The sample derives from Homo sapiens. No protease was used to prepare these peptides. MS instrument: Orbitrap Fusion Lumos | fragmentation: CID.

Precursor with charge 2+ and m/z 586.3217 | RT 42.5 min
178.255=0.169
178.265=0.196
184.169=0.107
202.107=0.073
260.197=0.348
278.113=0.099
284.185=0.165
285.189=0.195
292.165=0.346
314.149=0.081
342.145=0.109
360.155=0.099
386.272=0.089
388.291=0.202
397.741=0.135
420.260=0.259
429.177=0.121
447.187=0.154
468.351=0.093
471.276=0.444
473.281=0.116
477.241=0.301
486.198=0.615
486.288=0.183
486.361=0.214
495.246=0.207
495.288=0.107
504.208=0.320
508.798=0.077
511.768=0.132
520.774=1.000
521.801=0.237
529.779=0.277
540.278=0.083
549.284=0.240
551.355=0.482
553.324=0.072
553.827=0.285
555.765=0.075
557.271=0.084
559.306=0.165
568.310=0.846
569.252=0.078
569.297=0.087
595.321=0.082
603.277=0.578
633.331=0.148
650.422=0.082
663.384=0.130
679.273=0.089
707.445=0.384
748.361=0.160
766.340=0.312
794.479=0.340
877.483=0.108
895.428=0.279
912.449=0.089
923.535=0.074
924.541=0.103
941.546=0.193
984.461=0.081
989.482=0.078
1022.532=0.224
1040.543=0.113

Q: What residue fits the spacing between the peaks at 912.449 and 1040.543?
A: The gap is 128.094, which matches lysine (K), residue mass 128.095.

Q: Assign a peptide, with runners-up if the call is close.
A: ETFSGVYKKL
Chance of being right: 99%
Other contenders: none found

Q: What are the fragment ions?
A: 260.197 [y2]; 292.165 [int. YK]; 360.155 [b3-H2O]; 388.291 [y3]; 397.741 [y7(2+)]; 420.260 [int. YKK]; 447.187 [b4-H2O]; 471.276 [y8(2+)]; 504.208 [b5-H2O]; 511.768 [b9-H2O(2+)]; 520.774 [b9(2+)]; 521.801 [y9(2+)]; 551.355 [y4]; 603.277 [b6-H2O]; 650.422 [y5]; 707.445 [y6]; 766.340 [b7-H2O]; 794.479 [y7]; 912.449 [b8]; 923.535 [y8-H2O]; 941.546 [y8]; 1022.532 [b9-H2O]; 1040.543 [b9]
Probably mixed in: YNFDGVSTNR, 2+, precursor 586.77. Ions: 278.113 [b2]; 477.241 [y4]; 633.331 [y6]; 748.361 [y7]; 895.428 [y8]